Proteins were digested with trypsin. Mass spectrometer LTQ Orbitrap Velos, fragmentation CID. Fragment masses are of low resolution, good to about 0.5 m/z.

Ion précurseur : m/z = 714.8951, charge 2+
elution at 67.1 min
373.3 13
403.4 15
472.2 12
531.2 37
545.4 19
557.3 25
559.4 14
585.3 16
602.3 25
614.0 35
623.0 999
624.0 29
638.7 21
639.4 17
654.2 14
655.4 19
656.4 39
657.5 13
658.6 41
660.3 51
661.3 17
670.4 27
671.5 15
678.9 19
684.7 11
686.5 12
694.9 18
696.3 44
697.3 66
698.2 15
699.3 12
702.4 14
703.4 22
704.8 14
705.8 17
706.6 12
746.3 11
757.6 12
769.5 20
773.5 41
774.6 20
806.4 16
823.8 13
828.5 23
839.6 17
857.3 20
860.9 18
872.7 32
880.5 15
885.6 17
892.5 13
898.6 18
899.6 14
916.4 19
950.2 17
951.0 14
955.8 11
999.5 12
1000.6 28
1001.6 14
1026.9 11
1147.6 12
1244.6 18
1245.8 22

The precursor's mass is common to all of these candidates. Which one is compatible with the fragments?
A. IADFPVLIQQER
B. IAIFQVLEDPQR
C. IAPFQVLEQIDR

C = IAPFQVLEQIDR. b and y ions with a match: 4 for A, 4 for B and 15 for C.

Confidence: 0.99
Identified fragments: y(4) = 531.2; b(5) = 557.3; y(10)-18(2+) = 614.0; y(10)(2+) = 623.0; b(6) = 656.4; b(6) 13C = 657.5; y(11)(2+) = 658.6; y(5) = 660.3; y(5) 13C = 661.3; b(7) = 769.5; y(6) = 773.5; y(6) 13C = 774.6; y(7) = 872.7; y(8) = 1000.6; y(8) 13C = 1001.6